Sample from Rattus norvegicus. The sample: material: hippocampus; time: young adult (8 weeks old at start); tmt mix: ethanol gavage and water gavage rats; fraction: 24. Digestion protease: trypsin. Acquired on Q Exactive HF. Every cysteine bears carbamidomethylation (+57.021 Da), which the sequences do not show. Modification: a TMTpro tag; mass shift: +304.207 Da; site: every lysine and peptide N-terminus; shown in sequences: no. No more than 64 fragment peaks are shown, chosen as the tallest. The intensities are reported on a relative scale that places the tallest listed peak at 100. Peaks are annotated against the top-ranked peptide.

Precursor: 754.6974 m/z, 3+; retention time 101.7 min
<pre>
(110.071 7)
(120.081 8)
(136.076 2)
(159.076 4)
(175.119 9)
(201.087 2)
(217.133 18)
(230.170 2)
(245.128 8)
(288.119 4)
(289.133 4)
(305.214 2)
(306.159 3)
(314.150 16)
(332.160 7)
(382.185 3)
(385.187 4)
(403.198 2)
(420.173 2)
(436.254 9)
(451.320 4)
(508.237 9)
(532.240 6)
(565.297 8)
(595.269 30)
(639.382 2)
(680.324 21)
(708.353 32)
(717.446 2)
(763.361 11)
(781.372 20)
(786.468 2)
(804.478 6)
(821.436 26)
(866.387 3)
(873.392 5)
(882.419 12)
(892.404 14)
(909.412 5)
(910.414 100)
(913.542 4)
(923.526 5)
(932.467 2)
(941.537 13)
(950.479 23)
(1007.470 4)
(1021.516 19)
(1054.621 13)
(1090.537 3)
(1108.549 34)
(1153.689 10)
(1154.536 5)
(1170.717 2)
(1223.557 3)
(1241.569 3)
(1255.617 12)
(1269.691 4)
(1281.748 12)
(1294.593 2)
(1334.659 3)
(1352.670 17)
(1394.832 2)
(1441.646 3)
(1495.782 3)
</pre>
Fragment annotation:
175.119  y1 +R
306.159  y2 +M
508.237  y4 +AM
595.269  y5 +S
708.353  y6 +L
821.436  y7 +L
950.479  y8 +E
1021.516  y9 +A
1108.549  y10 +S
1255.617  y11 +F
1352.670  y12 +P
436.254  b1 +M
565.297  b2 +E
680.324  b3 +D
781.372  b4 +T
910.414  b5 +E
1007.470  b6 +P
1154.536  b7 +F
1241.569  b8 +S
1441.646  b10 +AE
289.133  y2-NH3
420.173  y3-NH3
932.467  y8-H2O
1090.537  y10-H2O
1334.659  y12-H2O
763.361  b4-H2O
892.404  b5-H2O
1223.557  b8-H2O
1294.593  b9-H2O
882.419  a5
159.076  internal SA
201.087  internal AE
217.133  internal PF-CO
245.128  internal PF
288.119  internal SAE
314.150  internal PFS-H2O
332.160  internal PFS
403.198  internal PFSA
532.240  internal PFSAE
120.081  immonium F
305.214  cleaved tag
Sequence: MEDTEPFSAELLSAMMR
Certainty: near certain
PTMs: only the fixed ones; Calculated monoisotopic mass: 2261.0703 Da; Precursor mass error: +0.0 ppm; Order not fixed by the main ion series: A14-M15